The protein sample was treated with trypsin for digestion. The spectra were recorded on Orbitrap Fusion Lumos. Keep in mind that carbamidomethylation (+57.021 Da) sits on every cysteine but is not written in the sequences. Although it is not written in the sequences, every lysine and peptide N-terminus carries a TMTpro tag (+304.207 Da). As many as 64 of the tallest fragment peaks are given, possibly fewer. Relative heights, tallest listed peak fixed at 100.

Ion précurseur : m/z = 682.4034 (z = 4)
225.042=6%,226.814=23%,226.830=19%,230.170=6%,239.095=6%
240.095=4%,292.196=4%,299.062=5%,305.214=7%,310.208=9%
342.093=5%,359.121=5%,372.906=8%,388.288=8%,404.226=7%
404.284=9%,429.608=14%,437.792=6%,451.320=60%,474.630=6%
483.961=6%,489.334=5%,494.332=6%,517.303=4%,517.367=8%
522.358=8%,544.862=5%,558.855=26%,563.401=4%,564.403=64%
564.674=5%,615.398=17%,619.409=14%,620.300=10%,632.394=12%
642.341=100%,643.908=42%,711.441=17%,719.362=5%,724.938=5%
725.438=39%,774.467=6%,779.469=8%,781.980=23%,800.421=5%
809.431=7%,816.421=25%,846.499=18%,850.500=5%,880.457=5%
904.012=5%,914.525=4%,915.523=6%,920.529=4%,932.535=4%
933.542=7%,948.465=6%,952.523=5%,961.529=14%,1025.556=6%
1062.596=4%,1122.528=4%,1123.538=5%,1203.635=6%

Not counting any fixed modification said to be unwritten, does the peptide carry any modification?
Yes, the following: deamidation on N10.

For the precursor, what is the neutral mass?
Computed: 2725.584 Da. Method: (m/z − 1.00728) × 4.

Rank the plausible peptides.
HKIEIGYLEN[Deamidated]DQLLK (98%)

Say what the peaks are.
564.403 (y2), 451.320 (y1), 643.908 (b6(2+)), 725.438 (b7(2+)), 558.855 (b4(2+)), 781.980 (b8(2+)), 846.499 (b9(2+)), 615.398 (b5(2+)), 429.608 (b6(3+)), 961.529 (b11(2+)), 372.906 (b4(3+)), 305.214 (whole tag), 483.961 (b7(3+)), 1025.556 (b12(2+)), 494.332 (b3(2+)), 437.792 (b2(2+)), 359.121 (internal N[Deamidated]DQ), 904.012 (b10(2+)), 564.674 (b9(3+)), 952.523 (b11-H2O(2+)), 292.196 (b2(3+))

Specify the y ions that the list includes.
y1 and y2.

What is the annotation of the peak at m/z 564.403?
Ion: y2. m/z: 564.403. Corresponds to the last 2 residues (LK), charge 1+.